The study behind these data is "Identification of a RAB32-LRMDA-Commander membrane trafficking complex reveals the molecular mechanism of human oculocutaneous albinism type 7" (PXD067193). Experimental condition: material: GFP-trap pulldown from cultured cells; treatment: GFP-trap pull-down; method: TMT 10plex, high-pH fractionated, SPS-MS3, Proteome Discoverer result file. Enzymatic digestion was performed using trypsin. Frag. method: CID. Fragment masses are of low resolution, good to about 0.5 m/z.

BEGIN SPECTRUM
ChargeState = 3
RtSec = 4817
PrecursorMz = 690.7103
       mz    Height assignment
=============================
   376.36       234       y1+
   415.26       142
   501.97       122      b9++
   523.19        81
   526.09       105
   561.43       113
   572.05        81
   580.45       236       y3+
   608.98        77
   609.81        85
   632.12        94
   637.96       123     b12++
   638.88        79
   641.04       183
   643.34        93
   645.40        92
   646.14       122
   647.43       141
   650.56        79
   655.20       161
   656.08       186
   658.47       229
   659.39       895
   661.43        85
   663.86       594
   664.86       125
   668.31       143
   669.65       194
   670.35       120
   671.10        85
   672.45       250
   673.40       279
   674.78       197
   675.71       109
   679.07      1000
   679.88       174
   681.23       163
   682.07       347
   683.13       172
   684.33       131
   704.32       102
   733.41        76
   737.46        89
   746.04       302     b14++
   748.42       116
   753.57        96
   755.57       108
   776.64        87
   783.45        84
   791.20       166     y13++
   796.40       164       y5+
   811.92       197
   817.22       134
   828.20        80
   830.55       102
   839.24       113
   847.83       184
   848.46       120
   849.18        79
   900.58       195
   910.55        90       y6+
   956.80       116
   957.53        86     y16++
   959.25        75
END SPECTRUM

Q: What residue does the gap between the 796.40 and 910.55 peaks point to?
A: The spacing of 114.15 matches asparagine (N), whose residue mass is 114.04.

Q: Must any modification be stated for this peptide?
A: Yes: a TMT 6/10/11-plex tag on K17.

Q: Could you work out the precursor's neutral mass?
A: The expression (m/z − 1.00728) × 3 evaluates to 2069.109 Da.

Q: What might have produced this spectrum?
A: RVYATILNAGTNTDGFK(tmt)
Match confidence: firm, 99%

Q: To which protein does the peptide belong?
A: Fatty acid synthase (FASN, P49327), residues 241 to 257.

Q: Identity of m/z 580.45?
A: Assignment for m/z 580.45: y3+, i.e. the last 3 residues (GFK), charge 1+.

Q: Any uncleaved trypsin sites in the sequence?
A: The missed-cleavage count is 1, with no cut after R1.

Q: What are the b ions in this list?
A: b9, b12 and b14.